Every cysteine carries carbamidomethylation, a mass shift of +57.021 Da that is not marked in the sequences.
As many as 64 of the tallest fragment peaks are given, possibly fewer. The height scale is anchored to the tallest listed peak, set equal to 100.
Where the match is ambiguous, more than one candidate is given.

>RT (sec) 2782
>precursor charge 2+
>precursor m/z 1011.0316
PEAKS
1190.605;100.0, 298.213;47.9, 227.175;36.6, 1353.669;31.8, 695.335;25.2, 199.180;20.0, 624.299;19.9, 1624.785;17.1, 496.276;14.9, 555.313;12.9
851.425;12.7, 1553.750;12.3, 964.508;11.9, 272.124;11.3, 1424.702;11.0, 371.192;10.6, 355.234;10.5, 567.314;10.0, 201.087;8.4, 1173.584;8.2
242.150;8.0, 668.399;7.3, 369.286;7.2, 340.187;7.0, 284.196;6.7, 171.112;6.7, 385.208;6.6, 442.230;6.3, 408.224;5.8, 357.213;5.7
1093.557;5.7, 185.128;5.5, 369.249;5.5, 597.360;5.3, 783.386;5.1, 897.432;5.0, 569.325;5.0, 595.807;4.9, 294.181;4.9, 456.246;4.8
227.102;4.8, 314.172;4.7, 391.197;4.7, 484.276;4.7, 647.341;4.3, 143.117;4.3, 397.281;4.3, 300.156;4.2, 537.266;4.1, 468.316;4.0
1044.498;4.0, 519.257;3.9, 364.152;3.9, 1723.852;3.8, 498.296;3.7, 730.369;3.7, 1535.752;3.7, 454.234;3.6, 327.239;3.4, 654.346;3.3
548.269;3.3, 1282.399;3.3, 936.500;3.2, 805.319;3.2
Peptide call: LIAVAEAYPELK[Formyl]ASENFK
Confidence: 90%
Chemical formula: C93H145N21O29
Monoisotopic mass: 2020.0517 Da
Precursor mass error: -1.5 ppm
Share of listed intensity explained: 84%
Bond coverage: 15 of 17
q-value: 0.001
Observed mass: 2020.049 Da
Order taken from the database: F17-K18
Annotation: y2 at 294.181 | y3 at 408.224 | y4 at 537.266 | y5 at 624.299 | y6 at 695.335 | y7 at 851.425 | y8 at 964.508 | y9 at 1093.557 | y10 at 1190.605 | y10^2+ at 595.807 | y11 at 1353.669 | y12 at 1424.702 | y13 at 1553.750 | y14 at 1624.785 | y15 at 1723.852 | b2 at 227.175 | b3 at 298.213 | b4 at 397.281 | b5 at 468.316 | b6 at 597.360 | b7 at 668.399 | y3-NH3 at 391.197 | y4-H2O at 519.257 | y10-NH3 at 1173.584 | a2 at 199.180 | a4 at 369.286 | int. AV-CO at 143.117 | int. AV at 171.112 | int. IA at 185.128 | int. AE at 201.087 | int. PE at 227.102 | int. AVA at 242.150 | int. AEA at 272.124 | int. IAV at 284.196 | int. VAE at 300.156 | int. PEL at 340.187 | int. IAVA at 355.234 | int. EAY at 364.152 | int. AVAE at 371.192 | int. PELK[Formyl] at 496.276 | int. PELK[Formyl]A at 567.314 | int. PELK[Formyl]AS at 654.346

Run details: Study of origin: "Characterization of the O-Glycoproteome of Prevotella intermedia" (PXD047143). Taxonomy: Prevotella intermedia ATCC 25611 = DSM 20706. Experimental condition: strain: ATCC 25611. Proteins were digested with trypsin. Instrument of acquisition: Orbitrap Fusion Lumos.